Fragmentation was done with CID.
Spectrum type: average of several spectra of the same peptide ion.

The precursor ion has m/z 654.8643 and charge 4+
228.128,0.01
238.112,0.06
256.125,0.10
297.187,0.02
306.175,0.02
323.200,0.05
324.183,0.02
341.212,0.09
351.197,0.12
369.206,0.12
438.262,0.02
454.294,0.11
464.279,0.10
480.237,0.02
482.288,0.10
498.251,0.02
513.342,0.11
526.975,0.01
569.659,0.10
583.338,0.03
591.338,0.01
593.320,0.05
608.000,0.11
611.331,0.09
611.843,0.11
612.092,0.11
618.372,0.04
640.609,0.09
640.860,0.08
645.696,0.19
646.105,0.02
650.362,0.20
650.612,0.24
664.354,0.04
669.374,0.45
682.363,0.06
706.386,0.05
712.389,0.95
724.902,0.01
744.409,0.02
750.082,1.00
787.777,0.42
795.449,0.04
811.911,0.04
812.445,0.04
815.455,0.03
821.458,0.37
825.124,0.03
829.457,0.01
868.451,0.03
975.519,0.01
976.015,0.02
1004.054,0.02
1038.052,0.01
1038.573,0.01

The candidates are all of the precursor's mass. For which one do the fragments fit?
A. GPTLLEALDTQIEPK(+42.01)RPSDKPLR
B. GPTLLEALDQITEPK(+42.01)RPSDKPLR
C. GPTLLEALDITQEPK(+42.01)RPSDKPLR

Final answer: B, GPTLLEALDQITEPK(+42.01)RPSDKPLR. Count the b and y ions that match: 17 for A, 19 for B and 17 for C.

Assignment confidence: 95%
Fragment assignments: y19+++ 750.08; y18+++ 712.39; y17+++ 669.37; y20+++ 787.78; y21+++ 821.46; parent-NH3++++ 650.61; parent-H2O++++ 650.36; y16+++ 645.70; b4 369.21; b4-H2O 351.20; y15+++ 608.00; y4 513.34; b5-H2O 464.28; b3 256.13; b5 482.29; y14+++ 569.66; y22++++ 640.61; b6 611.33; y22++++ isotope 640.86; b7 682.36; b3-H2O 238.11; b6-H2O 593.32; y7 812.45; y10++ 618.37; b8 795.45; b7-H2O 664.35; a6 583.34; int(TEPK(+42.01)) 498.25; y5-NH3++ 306.18; y12-NH3++ 724.90; y13+++ 526.98; b10 1038.57; a3 228.13